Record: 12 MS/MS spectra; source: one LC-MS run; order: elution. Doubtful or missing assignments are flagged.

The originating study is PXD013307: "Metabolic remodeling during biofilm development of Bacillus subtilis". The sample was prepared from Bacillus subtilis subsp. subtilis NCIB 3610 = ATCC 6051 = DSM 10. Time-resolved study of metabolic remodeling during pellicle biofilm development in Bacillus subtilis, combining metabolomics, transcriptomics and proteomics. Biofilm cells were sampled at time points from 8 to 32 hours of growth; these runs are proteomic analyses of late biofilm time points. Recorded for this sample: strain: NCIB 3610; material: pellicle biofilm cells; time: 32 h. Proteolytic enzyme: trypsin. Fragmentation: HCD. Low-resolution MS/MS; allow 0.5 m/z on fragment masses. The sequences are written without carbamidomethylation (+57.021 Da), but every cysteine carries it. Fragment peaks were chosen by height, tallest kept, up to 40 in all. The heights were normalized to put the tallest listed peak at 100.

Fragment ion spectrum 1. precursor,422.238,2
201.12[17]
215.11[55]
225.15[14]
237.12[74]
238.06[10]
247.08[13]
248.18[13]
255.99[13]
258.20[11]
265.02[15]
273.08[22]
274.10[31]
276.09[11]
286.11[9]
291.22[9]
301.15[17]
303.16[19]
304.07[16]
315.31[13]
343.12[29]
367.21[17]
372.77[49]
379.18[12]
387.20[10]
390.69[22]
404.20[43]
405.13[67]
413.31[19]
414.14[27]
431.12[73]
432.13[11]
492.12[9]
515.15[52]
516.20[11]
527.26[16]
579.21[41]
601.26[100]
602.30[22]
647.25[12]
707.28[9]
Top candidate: EIGIQQR [likely]
Observed mass: 842.461 Da
Interpreted peaks:
215.11,a2+
225.15,b2-H2O+
286.11,y2-NH3+
301.15,y5++
303.16,y2+
431.12,y3+
432.13,y3+ isotope
527.26,y4-NH3+
601.26,y5+
602.30,y5+ isotope

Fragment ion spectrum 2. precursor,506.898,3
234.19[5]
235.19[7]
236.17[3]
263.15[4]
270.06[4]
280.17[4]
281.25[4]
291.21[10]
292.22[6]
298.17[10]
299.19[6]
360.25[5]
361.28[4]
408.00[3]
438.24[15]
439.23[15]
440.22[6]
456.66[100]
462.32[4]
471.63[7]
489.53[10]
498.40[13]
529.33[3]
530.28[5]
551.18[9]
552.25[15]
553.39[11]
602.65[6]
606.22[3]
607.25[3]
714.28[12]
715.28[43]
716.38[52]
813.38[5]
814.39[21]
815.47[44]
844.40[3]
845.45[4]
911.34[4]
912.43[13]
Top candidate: EWPEHGGAEGFFR [toss-up]
Observed mass: 1517.672 Da
Interpreted peaks:
235.19,y3++
298.17,b2-H2O+
489.53,y9++

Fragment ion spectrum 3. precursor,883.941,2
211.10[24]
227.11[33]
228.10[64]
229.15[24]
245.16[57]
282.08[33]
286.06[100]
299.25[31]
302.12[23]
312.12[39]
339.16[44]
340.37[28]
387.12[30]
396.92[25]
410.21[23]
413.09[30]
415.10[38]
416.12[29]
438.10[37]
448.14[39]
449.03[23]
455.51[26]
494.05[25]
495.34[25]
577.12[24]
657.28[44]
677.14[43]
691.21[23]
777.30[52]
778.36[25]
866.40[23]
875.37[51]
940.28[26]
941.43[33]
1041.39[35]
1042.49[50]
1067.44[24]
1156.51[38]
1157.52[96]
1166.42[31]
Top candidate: QVAGVFVNESIETMSR [toss-up]
Observed mass: 1765.867 Da
Interpreted peaks:
211.10,b2-NH3+
228.10,b2+
282.08,b3-NH3+
299.25,b3+
339.16,b4-NH3+
455.51,b5+
494.05,y4+
657.28,y11++
875.37,parent-H2O++

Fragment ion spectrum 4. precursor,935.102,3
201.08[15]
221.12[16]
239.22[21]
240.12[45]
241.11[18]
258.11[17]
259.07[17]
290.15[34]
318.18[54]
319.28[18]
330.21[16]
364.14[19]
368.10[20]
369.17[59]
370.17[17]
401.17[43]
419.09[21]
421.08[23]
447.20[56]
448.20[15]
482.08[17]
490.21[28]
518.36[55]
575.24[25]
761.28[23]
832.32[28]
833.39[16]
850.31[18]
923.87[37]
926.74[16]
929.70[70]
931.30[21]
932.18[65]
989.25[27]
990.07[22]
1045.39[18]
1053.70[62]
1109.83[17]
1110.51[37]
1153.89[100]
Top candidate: QQELSLQDYAYTLQTGREEMEDR [very likely]
Modifications: none; Explained intensity: 25%; Backbone bonds with an ion: 5 of 22; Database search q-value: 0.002; Observed mass: 2802.284 Da; Residues whose order the peaks leave open: Q1-S5, L6-Q7, Y9-M20, D22-R23
Interpreted peaks:
239.22,b2-H2O+
240.12,b2-NH3+
290.15,y2+
368.10,b3-H2O+
369.17,b3-NH3+
370.17,b3-NH3+ isotope
419.09,y3+
832.32,b14-H2O++
931.30,y15++
989.25,y16++
1109.83,y18++

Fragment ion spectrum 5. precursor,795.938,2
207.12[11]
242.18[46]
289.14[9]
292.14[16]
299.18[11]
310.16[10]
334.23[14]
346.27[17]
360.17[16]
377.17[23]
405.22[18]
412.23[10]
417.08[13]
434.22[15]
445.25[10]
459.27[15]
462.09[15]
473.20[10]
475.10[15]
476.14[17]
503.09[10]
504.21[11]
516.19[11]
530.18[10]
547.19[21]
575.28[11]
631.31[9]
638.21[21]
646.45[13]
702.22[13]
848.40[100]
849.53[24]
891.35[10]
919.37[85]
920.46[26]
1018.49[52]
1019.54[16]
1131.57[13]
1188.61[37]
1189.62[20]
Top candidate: no confident match
Observed mass: 1589.861 Da

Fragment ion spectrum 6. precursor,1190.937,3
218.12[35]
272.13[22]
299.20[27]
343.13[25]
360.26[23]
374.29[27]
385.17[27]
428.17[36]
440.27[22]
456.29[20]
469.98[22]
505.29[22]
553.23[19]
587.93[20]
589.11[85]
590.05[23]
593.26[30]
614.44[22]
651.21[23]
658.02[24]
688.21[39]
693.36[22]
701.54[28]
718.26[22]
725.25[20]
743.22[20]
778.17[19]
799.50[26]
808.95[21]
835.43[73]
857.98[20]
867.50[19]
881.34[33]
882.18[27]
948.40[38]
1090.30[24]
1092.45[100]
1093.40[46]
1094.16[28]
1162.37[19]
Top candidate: AARPMMTEGGSIVTLTYLGGELVMPNYNVMGVAK [very likely]
Modifications: none; Explained intensity: 30%; Backbone bonds with an ion: 9 of 33; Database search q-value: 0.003; Observed mass: 3569.789 Da; Residues whose order the peaks leave open: A1-R3, P4-V13, T14-T16, Y17-M24, P25-N26, N28-V29, G31-V32, A33-K34
Interpreted peaks:
218.12,y2+
299.20,b3+
374.29,y4+
505.29,y5+
651.21,b13++
718.26,y7+
808.95,b16++
881.34,y8+
1092.45,y10+
1093.40,y10+ isotope

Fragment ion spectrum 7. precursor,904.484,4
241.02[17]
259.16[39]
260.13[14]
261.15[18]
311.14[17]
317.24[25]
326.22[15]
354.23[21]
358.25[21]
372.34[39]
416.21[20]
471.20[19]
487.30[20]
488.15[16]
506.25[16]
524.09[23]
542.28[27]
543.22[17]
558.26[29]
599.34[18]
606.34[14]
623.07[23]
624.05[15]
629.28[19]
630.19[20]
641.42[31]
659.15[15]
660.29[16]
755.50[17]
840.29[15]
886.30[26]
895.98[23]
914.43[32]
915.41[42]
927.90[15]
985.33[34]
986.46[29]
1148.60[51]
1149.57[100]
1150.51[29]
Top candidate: unidentified
Observed mass: 3613.907 Da

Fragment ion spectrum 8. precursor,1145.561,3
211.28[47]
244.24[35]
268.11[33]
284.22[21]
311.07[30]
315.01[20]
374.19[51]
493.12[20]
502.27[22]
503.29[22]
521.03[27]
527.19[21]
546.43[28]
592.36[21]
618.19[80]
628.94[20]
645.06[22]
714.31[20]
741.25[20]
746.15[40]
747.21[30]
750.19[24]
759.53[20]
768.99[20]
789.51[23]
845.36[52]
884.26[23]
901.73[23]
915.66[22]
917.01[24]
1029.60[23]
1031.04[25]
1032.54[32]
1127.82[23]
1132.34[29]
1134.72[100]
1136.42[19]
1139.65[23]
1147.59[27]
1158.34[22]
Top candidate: no reliable match
Observed mass: 3433.661 Da

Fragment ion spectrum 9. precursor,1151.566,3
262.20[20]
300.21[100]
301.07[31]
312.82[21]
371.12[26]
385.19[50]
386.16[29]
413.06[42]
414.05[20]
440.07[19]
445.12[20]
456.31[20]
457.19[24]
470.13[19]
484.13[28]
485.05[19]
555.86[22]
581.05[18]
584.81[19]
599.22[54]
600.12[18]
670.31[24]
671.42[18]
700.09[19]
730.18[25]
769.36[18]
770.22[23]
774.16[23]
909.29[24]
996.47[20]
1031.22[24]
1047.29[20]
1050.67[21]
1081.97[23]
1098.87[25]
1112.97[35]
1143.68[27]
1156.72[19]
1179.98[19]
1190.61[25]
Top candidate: none found
Observed mass: 3451.676 Da

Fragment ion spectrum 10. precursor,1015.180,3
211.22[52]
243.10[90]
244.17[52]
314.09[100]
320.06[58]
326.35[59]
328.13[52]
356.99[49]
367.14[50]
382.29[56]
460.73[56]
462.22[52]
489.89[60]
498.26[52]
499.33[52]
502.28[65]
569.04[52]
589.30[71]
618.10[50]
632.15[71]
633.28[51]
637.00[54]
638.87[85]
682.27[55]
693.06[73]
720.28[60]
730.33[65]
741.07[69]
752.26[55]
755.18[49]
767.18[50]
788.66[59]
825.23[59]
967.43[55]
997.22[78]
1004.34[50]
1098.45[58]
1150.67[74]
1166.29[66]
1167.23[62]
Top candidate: no confident match
Observed mass: 3042.518 Da

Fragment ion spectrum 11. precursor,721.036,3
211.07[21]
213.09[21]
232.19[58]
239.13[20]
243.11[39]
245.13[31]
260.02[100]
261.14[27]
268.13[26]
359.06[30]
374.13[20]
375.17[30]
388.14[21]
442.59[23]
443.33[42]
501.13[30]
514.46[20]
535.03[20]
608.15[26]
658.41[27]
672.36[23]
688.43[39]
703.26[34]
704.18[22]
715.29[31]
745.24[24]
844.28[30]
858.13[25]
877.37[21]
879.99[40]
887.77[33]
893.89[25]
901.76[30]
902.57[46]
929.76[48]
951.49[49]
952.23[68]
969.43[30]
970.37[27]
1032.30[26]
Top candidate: none found
Observed mass: 2160.086 Da

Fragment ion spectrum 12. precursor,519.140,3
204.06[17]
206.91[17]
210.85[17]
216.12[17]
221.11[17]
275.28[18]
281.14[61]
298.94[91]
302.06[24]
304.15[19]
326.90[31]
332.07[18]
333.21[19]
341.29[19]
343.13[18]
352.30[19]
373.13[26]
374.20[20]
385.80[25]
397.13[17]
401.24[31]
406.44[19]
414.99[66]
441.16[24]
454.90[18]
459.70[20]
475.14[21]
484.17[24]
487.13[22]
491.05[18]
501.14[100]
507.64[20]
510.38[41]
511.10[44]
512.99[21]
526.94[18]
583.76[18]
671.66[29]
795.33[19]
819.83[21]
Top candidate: no reliable match
Observed mass: 1554.398 Da